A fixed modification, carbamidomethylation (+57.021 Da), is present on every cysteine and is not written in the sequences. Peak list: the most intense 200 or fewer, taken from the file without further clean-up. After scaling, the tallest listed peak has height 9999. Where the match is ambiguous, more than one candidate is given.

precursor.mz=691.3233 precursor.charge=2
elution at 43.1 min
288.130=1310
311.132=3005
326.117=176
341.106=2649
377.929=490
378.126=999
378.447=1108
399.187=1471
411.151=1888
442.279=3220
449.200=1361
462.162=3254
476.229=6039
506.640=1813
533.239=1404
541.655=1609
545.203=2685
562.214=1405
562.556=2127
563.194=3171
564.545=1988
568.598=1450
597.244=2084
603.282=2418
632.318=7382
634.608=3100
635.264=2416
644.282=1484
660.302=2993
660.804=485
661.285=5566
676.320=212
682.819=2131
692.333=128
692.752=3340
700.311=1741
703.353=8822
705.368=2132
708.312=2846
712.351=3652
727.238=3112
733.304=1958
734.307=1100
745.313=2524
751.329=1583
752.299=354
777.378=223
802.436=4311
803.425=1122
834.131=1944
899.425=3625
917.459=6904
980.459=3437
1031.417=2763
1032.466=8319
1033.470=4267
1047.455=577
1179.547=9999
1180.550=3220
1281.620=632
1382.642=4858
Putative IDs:
1. TTFDDVAGVEEAK (0.99)
Mods: none
Formula: C59H92N14O24
Calculated monoisotopic mass: 1380.6409 Da
Error: -6.4 ppm
Residues whose order the peaks leave open: G8-V9, E10-K13
Interpreted peaks:
y4 476.23
y6 632.32
y7 703.35
y8 802.44
y9 917.46
y10 1032.47
y11 1179.55
y9-H2O 899.43
b5-H2O 562.21
b6-H2O 661.29
precursor-NH3^2+ 682.82
int(FDD) 378.13
y10 isotope 1033.47
y11 isotope 1180.55

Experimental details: Protein digestion was performed with trypsin. Mass spectrometer used: timsTOF Pro.